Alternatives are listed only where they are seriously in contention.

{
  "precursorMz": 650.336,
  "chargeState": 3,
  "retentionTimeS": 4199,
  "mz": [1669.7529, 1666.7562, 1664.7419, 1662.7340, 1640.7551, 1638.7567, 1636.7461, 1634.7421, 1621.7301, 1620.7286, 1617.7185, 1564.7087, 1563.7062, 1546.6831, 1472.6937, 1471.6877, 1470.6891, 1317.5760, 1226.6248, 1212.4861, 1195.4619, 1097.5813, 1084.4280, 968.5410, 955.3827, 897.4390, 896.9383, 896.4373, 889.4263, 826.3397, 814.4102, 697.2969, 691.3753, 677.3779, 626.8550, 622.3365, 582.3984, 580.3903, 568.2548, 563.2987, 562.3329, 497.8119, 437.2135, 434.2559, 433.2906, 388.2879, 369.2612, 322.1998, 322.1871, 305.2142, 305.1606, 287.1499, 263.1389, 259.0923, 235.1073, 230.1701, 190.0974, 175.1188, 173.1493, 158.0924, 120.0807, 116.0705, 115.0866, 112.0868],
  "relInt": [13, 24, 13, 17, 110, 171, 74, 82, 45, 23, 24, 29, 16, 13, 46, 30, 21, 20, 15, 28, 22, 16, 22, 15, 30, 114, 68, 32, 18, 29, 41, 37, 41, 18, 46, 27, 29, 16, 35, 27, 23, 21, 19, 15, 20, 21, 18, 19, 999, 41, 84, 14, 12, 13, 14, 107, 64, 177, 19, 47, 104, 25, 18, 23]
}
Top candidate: (+304.21)-K(+304.21)QEEEEMDFR
Assignment confidence: 99%
Not ruled out: none in contention
Theoretical neutral mass: 1947.9857 Da | Share of listed intensity explained: 56% | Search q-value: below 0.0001 | Taxon: Homo sapiens | Measured neutral mass: 1947.986 Da | Order not shown by the fragments: none
Fragment assignments: y1 +R at 175.1188 | y2 +F at 322.1871 | y3 +D at 437.2135 | y4 +M at 568.2548 | y5 +E at 697.2969 | y6 +E at 826.3397 | y7 +E at 955.3827 | y8 +E at 1084.4280 | y9 +Q at 1212.4861 | b1²⁺ +(+304.21)-K(+304.21) at 369.2612 | b2²⁺ +Q at 433.2906 | b3²⁺ +E at 497.8119 | b4²⁺ +E at 562.3329 | b5²⁺ +E at 626.8550 | b6²⁺ +E at 691.3753 | b8²⁺ +MD at 814.4102 | y1-NH3 at 158.0924 | y2-NH3 at 305.1606 | y9-NH3 at 1195.4619 | internal EE at 259.0923 | Imm-R-NH3 at 112.0868 | Imm-F at 120.0807 | cleaved tag at 305.2142

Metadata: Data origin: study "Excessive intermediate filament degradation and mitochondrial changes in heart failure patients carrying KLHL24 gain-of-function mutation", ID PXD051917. In terms of species, the sample is from Homo sapiens. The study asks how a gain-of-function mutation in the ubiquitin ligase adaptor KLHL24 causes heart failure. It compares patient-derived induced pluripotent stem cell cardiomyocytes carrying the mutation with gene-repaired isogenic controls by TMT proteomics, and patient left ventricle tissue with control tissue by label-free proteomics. The protein sample was treated with trypsin for digestion. Measured on Orbitrap Exploris 480 (HCD).